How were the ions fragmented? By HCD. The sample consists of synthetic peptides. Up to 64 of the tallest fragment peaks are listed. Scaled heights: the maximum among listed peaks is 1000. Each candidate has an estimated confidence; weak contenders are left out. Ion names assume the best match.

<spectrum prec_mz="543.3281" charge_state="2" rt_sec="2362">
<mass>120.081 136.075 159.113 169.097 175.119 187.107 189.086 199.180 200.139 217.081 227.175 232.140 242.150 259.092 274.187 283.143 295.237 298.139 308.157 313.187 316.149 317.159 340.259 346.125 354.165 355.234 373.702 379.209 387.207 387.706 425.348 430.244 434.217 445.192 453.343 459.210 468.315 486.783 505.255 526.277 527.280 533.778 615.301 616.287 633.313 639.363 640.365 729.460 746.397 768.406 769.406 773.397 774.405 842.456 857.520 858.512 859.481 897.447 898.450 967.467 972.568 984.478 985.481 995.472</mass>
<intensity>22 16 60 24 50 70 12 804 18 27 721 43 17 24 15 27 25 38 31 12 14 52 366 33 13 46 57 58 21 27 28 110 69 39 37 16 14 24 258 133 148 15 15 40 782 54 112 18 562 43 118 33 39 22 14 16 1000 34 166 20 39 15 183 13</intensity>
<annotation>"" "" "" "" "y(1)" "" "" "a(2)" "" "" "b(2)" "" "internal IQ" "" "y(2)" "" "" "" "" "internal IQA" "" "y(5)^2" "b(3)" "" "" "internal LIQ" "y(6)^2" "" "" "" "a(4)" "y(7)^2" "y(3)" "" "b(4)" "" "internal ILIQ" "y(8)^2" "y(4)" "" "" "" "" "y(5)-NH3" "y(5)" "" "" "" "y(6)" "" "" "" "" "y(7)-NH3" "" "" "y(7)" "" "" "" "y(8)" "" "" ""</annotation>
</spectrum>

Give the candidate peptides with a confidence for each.
LILIQAC[Carbamidomethyl]VR, high, 99%